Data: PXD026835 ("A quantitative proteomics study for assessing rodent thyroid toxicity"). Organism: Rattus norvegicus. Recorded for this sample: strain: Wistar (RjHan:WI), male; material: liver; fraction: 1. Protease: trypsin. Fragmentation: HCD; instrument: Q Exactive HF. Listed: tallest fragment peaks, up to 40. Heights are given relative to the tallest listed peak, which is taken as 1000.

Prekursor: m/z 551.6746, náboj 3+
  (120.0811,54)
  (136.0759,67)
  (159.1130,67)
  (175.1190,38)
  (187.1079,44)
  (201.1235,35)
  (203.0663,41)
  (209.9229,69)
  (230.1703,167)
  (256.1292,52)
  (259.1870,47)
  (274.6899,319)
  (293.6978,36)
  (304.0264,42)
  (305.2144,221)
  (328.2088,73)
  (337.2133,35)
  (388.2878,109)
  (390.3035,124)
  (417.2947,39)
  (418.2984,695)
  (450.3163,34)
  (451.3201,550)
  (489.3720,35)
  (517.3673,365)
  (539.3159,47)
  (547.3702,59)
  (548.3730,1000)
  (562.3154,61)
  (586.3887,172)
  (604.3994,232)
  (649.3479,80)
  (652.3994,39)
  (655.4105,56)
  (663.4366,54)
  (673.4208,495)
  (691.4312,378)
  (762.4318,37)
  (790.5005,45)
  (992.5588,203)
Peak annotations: 451.3201 is y1 | 548.3730 is y2 | 274.6899 is y2²⁺ | 418.2984 is b1 | 517.3673 is b2 | 604.3994 is b3 | 691.4312 is b4 | 790.5005 is b5 | 992.5588 is b7 | 586.3887 is b3-H2O | 673.4208 is b4-H2O | 390.3035 is a1 | 489.3720 is a2 | 663.4366 is a4 | 159.1130 is int. VS-CO | 187.1079 is int. VS | 203.0663 is int. SD | 305.2144 is cleaved tag
Interpretation: [TMTpro]-LVSSVSDLPK[TMTpro], 0.99
Mods: a TMTpro tag on the N-terminus and a TMTpro tag on K10; Calculated mass: 1652.0006 Da; Error: +0.8 ppm; Intensity explained: 80%; Bonds covered: 8 of 9; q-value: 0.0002; Protein: Hydroxymethylglutaryl-CoA synthase, mitochondrial (Hmgcs2, P22791); Location: 438-447; Neutral mass: 1652.002 Da; Stretches of unproven order: S6-D7